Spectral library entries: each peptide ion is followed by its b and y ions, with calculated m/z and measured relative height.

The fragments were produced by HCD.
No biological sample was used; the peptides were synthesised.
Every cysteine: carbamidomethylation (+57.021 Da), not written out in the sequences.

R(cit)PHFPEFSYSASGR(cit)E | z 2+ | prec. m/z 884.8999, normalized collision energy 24
(811.373 100) (b14^2+)
(1320.601 94) (b11)
(449.199 78) (y4)
(362.167 61) (y3)
(704.320 60) (b12^2+)
(1162.532 59) (b9)
(607.268 52) (y6)
(732.831 51) (b13^2+)
(1407.633 51) (b12)
(305.146 50) (y2)
(1249.564 42) (b10)
(520.236 38) (y5)
(148.060 34) (y1)
(912.436 34) (b7)
(539.273 29) (b4)
(1464.654 29) (b13)
(660.804 27) (b11^2+)
(999.468 23) (b8)
(765.368 22) (b6)
(857.364 21) (y8)
(625.285 19) (b10^2+)
(770.332 18) (y7)
(1230.527 15) (y11)
(1004.432 12) (y9)
(581.769 10) (b9^2+)
(392.204 7) (b3)
(806.357 7) (y14^2+)
(1514.655 6) (y13)
(255.145 5) (b2)
(1377.596 2) (y12)

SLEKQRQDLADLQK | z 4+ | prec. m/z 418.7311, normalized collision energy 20
(493.257 100) (b8^2+)
(549.799 90) (b9^2+)
(503.282 85) (y4)
(329.174 39) (b8^3+)
(574.320 32) (y5)
(642.831 31) (b11^2+)
(388.255 22) (y3)
(491.267 19) (y12^3+)
(201.123 16) (b2)
(585.317 14) (b10^2+)
(275.171 9) (y2)
(435.743 8) (b7^2+)
(287.663 7) (y5^2+)
(252.145 6) (y4^2+)
(528.962 6) (y13^3+)
(147.113 5) (y1)
(194.631 4) (y3^2+)
(366.868 4) (b9^3+)
(428.890 4) (b11^3+)
(330.166 3) (b3)
(586.320 3) (b5)
(699.373 2) (b12^2+)
(390.547 1) (b10^3+)
(607.828 1) (y10^2+)

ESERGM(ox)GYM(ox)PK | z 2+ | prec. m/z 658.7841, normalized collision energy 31
(244.166 100) (y2)
(1073.403 33) (b9)
(926.367 14) (b8)
(147.113 8) (y1)
(391.201 8) (y3)
(594.263 8) (y10^2+)
(486.225 5) (y8^2+)
(611.286 5) (y5)
(463.687 4) (b8^2+)
(502.226 3) (b4)
(537.205 3) (b9^2+)
(763.304 3) (b7)
(559.247 2) (b5)
(706.282 2) (b6)
(815.343 2) (y7)

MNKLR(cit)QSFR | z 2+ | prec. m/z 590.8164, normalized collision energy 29
(537.278 100) (y4)
(807.447 83) (y6)
(694.363 69) (y5)
(487.270 59) (b4)
(468.275 54) (y7^2+)
(246.091 37) (b2)
(525.296 33) (y8^2+)
(374.186 32) (b3)
(409.219 30) (y3)
(935.542 30) (y7)
(175.119 20) (y1)
(1049.585 12) (y8)
(322.187 9) (y2)
(772.413 4) (b6)

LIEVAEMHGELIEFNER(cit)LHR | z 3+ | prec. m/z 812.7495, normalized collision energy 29
(1105.537 100) (y18^2+)
(227.175 71) (b2)
(991.481 62) (y16^2+)
(356.218 52) (b3)
(1041.015 34) (y17^2+)
(825.921 32) (y13^2+)
(312.178 26) (y2)
(1101.544 26) (y8)
(175.119 24) (y1)
(1109.530 24) (b10)
(955.963 22) (y15^2+)
(825.433 21) (y6)
(425.262 20) (y3)
(972.501 19) (y7)
(1222.614 16) (b11)
(891.441 13) (y14^2+)
(711.390 12) (y5)
(757.392 12) (y12^2+)
(1214.628 11) (y9)
(582.347 7) (y4)
(455.286 6) (b4)
(551.275 5) (y8^2+)
(611.810 5) (b11^2+)
(655.366 4) (b6)
(1464.740 4) (b13)
(413.220 3) (y6^2+)

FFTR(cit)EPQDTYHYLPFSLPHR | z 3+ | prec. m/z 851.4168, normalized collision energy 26
(935.965 100) (y15^2+)
(1000.487 48) (y16^2+)
(853.468 37) (y7)
(1121.036 25) (b18^2+)
(1129.553 25) (y18^2+)
(295.144 18) (b2)
(966.552 10) (y8)
(396.192 9) (b3)
(1079.029 8) (y17^2+)
(409.231 6) (y3)
(427.238 6) (y7^2+)
(682.320 6) (b5)
(765.896 5) (y12^2+)
(823.410 4) (y13^2+)
(793.849 3) (b12^2+)
(175.119 2) (y1)
(609.347 2) (y5)
(715.372 2) (y11^2+)
(483.780 1) (y8^2+)
(756.415 1) (y6)
(887.439 1) (y14^2+)

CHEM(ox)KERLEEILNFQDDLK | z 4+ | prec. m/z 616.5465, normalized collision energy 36
(679.795 100) (b10^2+)
(736.337 58) (b11^2+)
(298.097 40) (b2)
(260.197 36) (y2)
(879.421 33) (y7)
(490.251 28) (y4)
(765.378 27) (y6)
(147.113 23) (y1)
(618.309 20) (y5)
(375.224 15) (y3)
(615.274 15) (b9^2+)
(427.139 14) (b3)
(792.879 11) (b12^2+)
(849.901 7) (b13^2+)
(453.532 6) (b10^3+)
(383.193 2) (y6^2+)
(550.752 2) (b8^2+)
(574.175 2) (b4)

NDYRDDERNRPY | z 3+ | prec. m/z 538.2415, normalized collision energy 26
(417.714 100) (y6^2+)
(779.295 34) (b6)
(475.228 9) (y7^2+)
(664.269 4) (b5)
(353.193 3) (y5^2+)
(279.134 2) (y2)
(532.741 2) (y8^2+)
(549.242 2) (b4)

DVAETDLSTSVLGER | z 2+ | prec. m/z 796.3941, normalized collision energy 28
(1177.606 100) (y11)
(848.447 97) (y8)
(1076.558 54) (y10)
(215.103 48) (b2)
(961.531 44) (y9)
(761.415 43) (y7)
(286.140 39) (b3)
(1306.649 38) (y12)
(1377.686 24) (y13)
(361.183 23) (y3)
(415.182 20) (b4)
(660.367 20) (y6)
(474.267 19) (y4)
(573.336 9) (y5)
(631.257 8) (b6)
(175.119 5) (y1)
(589.307 5) (y11^2+)